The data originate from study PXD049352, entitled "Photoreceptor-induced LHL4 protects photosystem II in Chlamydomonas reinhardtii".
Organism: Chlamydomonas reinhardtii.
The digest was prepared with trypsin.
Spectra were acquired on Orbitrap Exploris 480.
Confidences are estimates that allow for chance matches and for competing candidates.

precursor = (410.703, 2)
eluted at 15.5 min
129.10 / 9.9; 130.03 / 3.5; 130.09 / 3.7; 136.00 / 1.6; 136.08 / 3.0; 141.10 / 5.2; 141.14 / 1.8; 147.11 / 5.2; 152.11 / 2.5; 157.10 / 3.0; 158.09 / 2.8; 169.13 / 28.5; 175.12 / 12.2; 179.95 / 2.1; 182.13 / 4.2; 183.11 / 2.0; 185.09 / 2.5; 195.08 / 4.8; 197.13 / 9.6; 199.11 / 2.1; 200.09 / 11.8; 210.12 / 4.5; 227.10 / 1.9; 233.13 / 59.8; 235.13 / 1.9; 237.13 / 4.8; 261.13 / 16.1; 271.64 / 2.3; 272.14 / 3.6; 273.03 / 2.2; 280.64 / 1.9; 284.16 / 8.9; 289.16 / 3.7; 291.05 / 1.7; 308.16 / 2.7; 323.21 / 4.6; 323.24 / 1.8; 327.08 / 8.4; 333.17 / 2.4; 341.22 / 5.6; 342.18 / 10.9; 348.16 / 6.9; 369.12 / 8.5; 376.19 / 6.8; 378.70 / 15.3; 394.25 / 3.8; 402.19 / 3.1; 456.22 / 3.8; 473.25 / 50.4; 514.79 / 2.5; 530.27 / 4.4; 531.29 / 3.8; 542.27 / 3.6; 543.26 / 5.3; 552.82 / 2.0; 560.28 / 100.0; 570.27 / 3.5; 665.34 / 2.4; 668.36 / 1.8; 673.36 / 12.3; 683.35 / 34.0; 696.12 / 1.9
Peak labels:
- 560.28: y5
- 233.13: a2
- 473.25: y4
- 261.13: b2
- 378.70: parent-64^2
- 673.36: y6
- 175.12: y1
- 197.13: b2-64
- 284.16: b3-64
- 348.16: b3
- 376.19: y3
- 543.26: y5-17
- 237.13: y4^2
- 456.22: y4-17
- 289.16: y2
- 542.27: y5-18
- 272.14: y2-17
- 402.19: parent-17^2
- 157.10: internal SP-28
- 158.09: y1-17
- 185.09: internal SP
- 271.64: y5-18^2
- 280.64: y5^2
Proposed peptides:
#1 M[Oxidation]ISPSNR (0.99)
Modifications: oxidation on M1; Bond coverage: 6 of 6; Protein match: Geranylgeranyl diphosphate reductase, chloroplastic (CHLRE_01g050950v5, A8HNE8); Residues: 146-152; Taxon: Chlamydomonas reinhardtii; Precursor neutral mass: 819.391 Da